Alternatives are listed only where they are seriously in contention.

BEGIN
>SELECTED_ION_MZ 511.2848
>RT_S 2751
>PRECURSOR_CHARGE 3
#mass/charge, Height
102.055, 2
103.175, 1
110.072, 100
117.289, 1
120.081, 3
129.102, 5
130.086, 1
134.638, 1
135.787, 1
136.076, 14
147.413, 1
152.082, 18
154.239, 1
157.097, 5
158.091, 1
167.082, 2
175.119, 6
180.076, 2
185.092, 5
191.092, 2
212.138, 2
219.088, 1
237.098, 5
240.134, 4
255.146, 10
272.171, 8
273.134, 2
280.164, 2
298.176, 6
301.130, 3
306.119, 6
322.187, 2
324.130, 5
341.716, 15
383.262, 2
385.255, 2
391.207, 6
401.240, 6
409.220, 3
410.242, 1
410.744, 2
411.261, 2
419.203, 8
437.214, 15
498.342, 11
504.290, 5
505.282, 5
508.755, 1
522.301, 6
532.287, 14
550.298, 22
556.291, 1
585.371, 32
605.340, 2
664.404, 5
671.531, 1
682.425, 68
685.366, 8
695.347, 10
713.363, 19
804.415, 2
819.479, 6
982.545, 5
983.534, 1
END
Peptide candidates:
  [+42.0106]-HGSIIYHPSLLPR, probability 75%
  [+42.0106]-HGSIIYHPSILPR, probability 15%
The sequence fits with Ile and with Leu.
Measured neutral mass: 1530.833 Da
Interpreted peaks, taking the likeliest candidate: immonium H at 110.07; immonium Y at 136.08; a1 at 152.08; internal PS-CO at 157.10; y1-NH3 at 158.09; internal PS-H2O at 167.08; y1 at 175.12; b1 at 180.08; internal PS at 185.09; b2-H2O at 219.09; b2 at 237.10; y2-NH3 at 255.15; y2 at 272.17; internal YH-CO at 273.13; internal PSL-H2O at 280.16; internal PSL at 298.18; internal YH at 301.13; b3-H2O at 306.12; b3 at 324.13; y6++ at 341.72; y3 at 385.26; y7-H2O++ at 401.24; a4 at 409.22; y7++ at 410.24; internal PSLL at 411.26; b4-H2O at 419.20; b4 at 437.21; y4 at 498.34; prec-H2O+++ at 505.28; b9-H2O++ at 508.76; a5 at 522.30; b5-H2O at 532.29; b5 at 550.30; y5 at 585.37; y6 at 682.43; a6 at 685.37; b6-H2O at 695.35; b6 at 713.36; y7 at 819.48; y8 at 982.55

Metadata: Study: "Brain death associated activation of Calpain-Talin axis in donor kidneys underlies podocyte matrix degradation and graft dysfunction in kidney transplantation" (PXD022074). The analysed material came from Homo sapiens. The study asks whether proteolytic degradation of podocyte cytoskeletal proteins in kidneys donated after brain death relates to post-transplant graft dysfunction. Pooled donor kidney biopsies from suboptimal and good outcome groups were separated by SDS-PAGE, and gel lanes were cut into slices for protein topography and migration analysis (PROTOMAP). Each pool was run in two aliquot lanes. Recorded for this sample: run type: fraction series; material: kidney cortex biopsy, pooled; fraction: gel slice 08. The enzyme used for digestion was trypsin. Which instrument? Q Exactive HF.